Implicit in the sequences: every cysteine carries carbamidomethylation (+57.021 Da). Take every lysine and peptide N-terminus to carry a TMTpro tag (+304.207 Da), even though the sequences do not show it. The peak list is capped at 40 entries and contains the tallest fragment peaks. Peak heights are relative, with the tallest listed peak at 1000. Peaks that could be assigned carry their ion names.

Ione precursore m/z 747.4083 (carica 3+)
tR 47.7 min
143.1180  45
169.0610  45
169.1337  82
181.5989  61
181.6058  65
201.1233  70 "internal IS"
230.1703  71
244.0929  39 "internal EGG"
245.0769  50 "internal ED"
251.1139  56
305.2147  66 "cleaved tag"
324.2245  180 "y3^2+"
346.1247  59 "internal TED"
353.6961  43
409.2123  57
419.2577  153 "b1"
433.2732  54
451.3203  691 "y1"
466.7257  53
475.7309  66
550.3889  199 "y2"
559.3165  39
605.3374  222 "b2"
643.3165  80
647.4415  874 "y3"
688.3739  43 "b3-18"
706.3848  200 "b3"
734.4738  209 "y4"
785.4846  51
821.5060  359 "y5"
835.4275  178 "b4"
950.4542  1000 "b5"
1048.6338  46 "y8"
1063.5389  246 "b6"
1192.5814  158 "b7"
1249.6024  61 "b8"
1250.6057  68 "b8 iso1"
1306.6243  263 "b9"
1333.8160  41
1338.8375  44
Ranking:
- NWTEDIEGGISSPVK [0.99]
Modifications: only the fixed ones | Molecular formula: C87[13C]14H160N20[15N]4O32 | Theoretical neutral mass: 2239.1982 Da | Matched intensity: 85% | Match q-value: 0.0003 | Observed mass: 2239.203 Da | Residues the ladder does not order: none

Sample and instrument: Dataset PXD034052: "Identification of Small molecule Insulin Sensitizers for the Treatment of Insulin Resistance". The sample was sourced from Mus musculus. Conditions of this sample: multiplex: pooled TMTpro-16plex channels of mixed experimental conditions. The protease here was trypsin. The instrument in this experiment was Orbitrap Eclipse; ions were fragmented by HCD.